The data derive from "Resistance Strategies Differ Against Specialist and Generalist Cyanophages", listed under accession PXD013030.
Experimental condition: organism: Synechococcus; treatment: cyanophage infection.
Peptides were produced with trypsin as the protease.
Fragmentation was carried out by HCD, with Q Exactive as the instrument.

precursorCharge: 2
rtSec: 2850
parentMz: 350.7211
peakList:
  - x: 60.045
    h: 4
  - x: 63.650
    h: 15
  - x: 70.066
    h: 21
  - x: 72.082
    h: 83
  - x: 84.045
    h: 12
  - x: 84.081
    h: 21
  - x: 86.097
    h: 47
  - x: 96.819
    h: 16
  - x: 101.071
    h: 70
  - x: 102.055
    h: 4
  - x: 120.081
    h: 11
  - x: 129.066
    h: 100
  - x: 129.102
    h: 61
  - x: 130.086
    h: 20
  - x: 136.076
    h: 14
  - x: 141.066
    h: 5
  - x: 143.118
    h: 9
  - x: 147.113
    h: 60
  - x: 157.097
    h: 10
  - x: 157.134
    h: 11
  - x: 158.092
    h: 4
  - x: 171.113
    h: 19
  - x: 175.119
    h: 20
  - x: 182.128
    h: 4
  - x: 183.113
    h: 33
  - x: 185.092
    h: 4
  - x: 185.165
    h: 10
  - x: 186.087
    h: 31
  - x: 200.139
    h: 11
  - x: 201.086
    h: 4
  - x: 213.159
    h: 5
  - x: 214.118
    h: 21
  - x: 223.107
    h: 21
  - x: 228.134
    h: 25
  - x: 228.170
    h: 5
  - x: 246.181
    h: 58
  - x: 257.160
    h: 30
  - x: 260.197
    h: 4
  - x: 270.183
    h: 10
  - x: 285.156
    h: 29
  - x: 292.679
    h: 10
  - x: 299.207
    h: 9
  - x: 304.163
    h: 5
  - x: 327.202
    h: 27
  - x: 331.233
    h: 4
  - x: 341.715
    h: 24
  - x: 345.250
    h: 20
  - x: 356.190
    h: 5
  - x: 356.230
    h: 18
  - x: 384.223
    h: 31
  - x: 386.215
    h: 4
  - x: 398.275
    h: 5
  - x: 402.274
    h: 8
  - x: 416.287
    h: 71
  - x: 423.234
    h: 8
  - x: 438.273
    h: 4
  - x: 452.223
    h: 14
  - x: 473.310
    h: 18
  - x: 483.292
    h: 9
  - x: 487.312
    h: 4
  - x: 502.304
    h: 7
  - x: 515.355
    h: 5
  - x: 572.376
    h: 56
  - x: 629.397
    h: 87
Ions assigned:
* 72.082 = imm. V
* 84.045 = imm. Q-NH3
* 84.081 = imm. K-NH3
* 86.097 = imm. L/I
* 101.071 = a1
* 129.102 = y1-H2O
* 130.086 = y1-NH3
* 147.113 = y1
* 200.139 = a2
* 214.118 = int. AAA
* 228.134 = b2
* 260.197 = y2
* 327.202 = int. AAAL
* 331.233 = y3
* 341.715 = precursor-H2O++
* 402.274 = y4
* 423.234 = b5-H2O
* 473.310 = y5
* 572.376 = y6
Peptide: QVAAALK
Estimated confidence: 0.99
Alternative assignments: -
Precursor error: -0.4 ppm
Explained intensity: 42%
Backbone bonds with an ion: 6 of 6
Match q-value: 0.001
Order not shown by the fragments: none